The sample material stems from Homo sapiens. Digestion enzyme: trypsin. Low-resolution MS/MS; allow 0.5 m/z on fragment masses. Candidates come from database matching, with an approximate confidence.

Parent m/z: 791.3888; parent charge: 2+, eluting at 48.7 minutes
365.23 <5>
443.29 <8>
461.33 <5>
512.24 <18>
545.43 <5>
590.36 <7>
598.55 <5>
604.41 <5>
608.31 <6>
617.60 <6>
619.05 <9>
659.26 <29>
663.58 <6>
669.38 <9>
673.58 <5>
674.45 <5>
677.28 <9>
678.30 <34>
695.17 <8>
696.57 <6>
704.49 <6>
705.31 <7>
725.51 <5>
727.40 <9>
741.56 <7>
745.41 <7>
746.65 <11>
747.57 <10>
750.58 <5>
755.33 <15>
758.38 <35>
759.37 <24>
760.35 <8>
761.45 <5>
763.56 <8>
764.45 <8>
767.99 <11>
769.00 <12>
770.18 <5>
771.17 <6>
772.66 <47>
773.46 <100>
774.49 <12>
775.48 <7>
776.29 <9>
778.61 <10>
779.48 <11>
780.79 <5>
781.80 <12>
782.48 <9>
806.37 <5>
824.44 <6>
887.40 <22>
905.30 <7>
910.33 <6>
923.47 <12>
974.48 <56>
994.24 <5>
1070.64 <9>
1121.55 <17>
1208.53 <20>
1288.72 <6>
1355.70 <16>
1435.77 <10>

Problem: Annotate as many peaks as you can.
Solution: 365.23: y3+; 512.24: y4+; 659.26: y5+; 758.38: y6+; 887.40: y7+; 974.48: y8+; 1121.55: y9+; 1208.53: y10+; 1355.70: y11+; 678.30: y11++; 461.33: b4+; 608.31: b5+; 824.44: b7+; 923.47: b8+; 1070.64: b9+; 1288.72: b11+; 1435.77: b12+; 669.38: y11-H2O++; 443.29: b4-H2O+; 590.36: b5-H2O+; 806.37: b7-H2O+; 782.48: precursor-H2O++

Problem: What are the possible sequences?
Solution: LIFSFSEVM[Oxidation]FAM[Oxidation]K, 99%

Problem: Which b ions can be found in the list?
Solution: b4, b5, b7, b8, b9, b11 and b12.

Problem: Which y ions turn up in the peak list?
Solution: y3, y4, y5, y6, y7, y8, y9, y10 and y11.